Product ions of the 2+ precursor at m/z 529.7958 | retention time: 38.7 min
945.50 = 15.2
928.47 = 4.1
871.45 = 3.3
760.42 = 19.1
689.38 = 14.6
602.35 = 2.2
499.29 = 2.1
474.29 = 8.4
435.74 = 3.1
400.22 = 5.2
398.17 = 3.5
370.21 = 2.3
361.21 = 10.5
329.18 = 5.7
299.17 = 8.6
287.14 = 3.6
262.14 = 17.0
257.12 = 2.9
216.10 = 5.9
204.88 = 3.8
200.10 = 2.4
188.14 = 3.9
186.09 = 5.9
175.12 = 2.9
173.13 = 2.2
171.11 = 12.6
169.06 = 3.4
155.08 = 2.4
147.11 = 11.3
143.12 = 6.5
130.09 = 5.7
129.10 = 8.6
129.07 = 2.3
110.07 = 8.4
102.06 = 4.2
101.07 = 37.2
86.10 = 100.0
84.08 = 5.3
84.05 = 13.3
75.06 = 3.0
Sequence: LGQASQLVDK (99%)
Modifications: none
Monoisotopic mass: 1057.5768 Da
Precursor error: +0.3 ppm
Matched intensity: 89%
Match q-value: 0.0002
Precursor neutral mass: 1057.577 Da
Peak labels:
945.50 = 15.2 <y9>
928.47 = 4.1 <y9-NH3>
871.45 = 3.3 <y8-NH3>
760.42 = 19.1 <y7>
689.38 = 14.6 <y6>
602.35 = 2.2 <y5>
499.29 = 2.1 <?>
474.29 = 8.4 <y4>
435.74 = 3.1 <y8-H2O^2>
400.22 = 5.2 <ASQL internal>
398.17 = 3.5 <?>
370.21 = 2.3 <b4>
361.21 = 10.5 <y3>
329.18 = 5.7 <SQL internal>
299.17 = 8.6 <b3>
287.14 = 3.6 <QAS internal>
262.14 = 17.0 <y2>
257.12 = 2.9 <GQA internal>
216.10 = 5.9 <SQ internal>
204.88 = 3.8 <?>
200.10 = 2.4 <QA internal>
188.14 = 3.9 <?>
186.09 = 5.9 <GQ internal>
175.12 = 2.9 <?>
173.13 = 2.2 <?>
171.11 = 12.6 <b2>
169.06 = 3.4 <?>
155.08 = 2.4 <?>
147.11 = 11.3 <y1>
143.12 = 6.5 <a2>
130.09 = 5.7 <y1-NH3>
129.10 = 8.6 <y1-H2O>
129.07 = 2.3 <?>
110.07 = 8.4 <?>
102.06 = 4.2 <?>
101.07 = 37.2 <immonium Q>
86.10 = 100.0 <immonium L/I>
84.08 = 5.3 <immonium K-NH3>
84.05 = 13.3 <immonium Q-NH3>
75.06 = 3.0 <?>

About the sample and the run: The digest was prepared with trypsin. The instrument in this experiment was Q Exactive.